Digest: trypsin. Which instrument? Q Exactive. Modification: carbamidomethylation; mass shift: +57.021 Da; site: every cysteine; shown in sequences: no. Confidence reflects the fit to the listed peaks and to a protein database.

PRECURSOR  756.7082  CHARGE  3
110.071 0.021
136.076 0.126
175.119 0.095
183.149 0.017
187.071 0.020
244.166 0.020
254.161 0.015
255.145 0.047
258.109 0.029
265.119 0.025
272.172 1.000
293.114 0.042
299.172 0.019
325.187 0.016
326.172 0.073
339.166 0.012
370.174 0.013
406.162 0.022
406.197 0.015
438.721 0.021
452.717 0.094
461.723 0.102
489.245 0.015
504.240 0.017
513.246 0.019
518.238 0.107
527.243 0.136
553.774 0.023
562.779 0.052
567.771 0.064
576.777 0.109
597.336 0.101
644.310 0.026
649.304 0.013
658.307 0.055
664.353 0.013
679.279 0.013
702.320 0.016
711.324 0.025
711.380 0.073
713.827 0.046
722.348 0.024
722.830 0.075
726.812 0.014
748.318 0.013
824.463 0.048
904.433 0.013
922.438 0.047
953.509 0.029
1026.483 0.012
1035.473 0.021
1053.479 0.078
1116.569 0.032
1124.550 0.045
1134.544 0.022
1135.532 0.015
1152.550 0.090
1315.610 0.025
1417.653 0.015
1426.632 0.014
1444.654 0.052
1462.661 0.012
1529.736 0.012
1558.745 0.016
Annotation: y1 +R (175.12) | y2 +P (272.17) | y5 +PLD (597.34) | y5++ (299.17) | y6 +N (711.38) | y7 +L (824.46) | y8 +E (953.51) | y9 +Y (1116.57) | b2 +EG (187.07) | b3 +A (258.11) | b6 +LHR (664.35) | b8 +EE (922.44) | b8++ (461.72) | b9 +M (1053.48) | b9++ (527.24) | b10 +V (1152.55) | b10++ (576.78) | b11 +Y (1315.61) | b11++ (658.31) | b12 +E (1444.65) | b12++ (722.83) | y2-H2O (254.16) | y2-NH3 (255.15) | y3-NH3 (370.17) | b8-H2O (904.43) | b8-H2O++ (452.72) | b9-H2O (1035.47) | b9-H2O++ (518.24) | b10-H2O (1134.54) | b10-H2O++ (567.77) | b11-H2O++ (649.30) | b12-H2O (1426.63) | b12-H2O++ (713.83) | a10 (1124.55) | internal YE-CO (265.12) | internal YE (293.11) | internal LNP (325.19) | internal PLD (326.17) | internal YEL (406.20) | Imm-H (110.07) | Imm-Y (136.08)
Best candidate: EGALHREEMVYELNPLDPR
Reliability: confident
Other contenders: none
Formula: C98H154N28O32S; Precursor mass error: +1.0 ppm; Share of listed intensity explained: 88%; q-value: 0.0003